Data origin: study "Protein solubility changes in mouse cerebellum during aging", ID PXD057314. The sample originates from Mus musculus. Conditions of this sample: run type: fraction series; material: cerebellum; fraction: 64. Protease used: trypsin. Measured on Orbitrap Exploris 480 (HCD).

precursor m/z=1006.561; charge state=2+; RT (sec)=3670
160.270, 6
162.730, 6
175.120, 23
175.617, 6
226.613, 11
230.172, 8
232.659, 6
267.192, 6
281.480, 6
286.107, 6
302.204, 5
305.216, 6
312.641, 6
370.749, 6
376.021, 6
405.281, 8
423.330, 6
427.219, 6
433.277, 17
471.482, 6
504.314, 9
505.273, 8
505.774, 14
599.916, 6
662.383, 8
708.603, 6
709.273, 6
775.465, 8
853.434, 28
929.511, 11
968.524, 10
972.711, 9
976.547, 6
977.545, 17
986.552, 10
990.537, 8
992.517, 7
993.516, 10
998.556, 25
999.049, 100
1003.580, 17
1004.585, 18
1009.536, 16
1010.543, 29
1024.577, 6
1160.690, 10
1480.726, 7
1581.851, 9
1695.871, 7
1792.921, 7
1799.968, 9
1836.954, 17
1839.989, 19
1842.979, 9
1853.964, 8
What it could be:
1. (+304.21)-QASALIDRPAPHFER, 99%
Theoretical neutral mass: 2011.0924 Da
Matched intensity: 29%
Backbone bonds with an ion: 7 of 14
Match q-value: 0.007
Source protein: Protein 4.1 (Epb41, P48193)
Protein positions: 520-534
Organism: Mus musculus
Observed mass: 2011.107 Da
Order taken from the database: S3-A4, I6-D7, P9-E14
Annotation:
853.434 y7
175.120 y1
1004.585 b7 iso1
433.277 b1
1003.580 b7
1009.536 y8
986.552 b7-NH3
504.314 b2
662.383 b4
505.273 y8²⁺
775.465 b5
405.281 a1
992.517 y8-NH3
427.219 y7²⁺
305.216 whole tag